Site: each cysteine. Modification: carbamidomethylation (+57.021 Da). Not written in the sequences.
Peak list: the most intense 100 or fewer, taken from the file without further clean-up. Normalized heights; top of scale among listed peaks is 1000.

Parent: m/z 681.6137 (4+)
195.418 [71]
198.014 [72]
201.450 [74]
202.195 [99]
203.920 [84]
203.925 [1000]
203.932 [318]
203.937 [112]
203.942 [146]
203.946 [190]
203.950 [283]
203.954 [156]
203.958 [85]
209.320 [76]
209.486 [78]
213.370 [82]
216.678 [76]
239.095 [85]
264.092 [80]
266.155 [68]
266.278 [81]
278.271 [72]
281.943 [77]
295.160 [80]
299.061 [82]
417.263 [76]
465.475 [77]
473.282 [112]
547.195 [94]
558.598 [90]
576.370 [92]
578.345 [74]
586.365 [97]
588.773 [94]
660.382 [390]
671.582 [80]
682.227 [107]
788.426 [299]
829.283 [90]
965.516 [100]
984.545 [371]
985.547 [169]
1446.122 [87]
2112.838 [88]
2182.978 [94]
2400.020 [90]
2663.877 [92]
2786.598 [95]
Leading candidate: GHAAPILYAAWAEAGLFPVSDLANLR - toss-up, 60% / anything else - toss-up, 40%
Precursor neutral mass: 2722.426 Da
Fragment annotation:
y4: 473.282
y5: 586.365
b7: 660.382
y7: 788.426
b10: 965.516
y9: 984.545
y9 isotope: 985.547

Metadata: Protein digestion was performed with trypsin. Run on Q Exactive.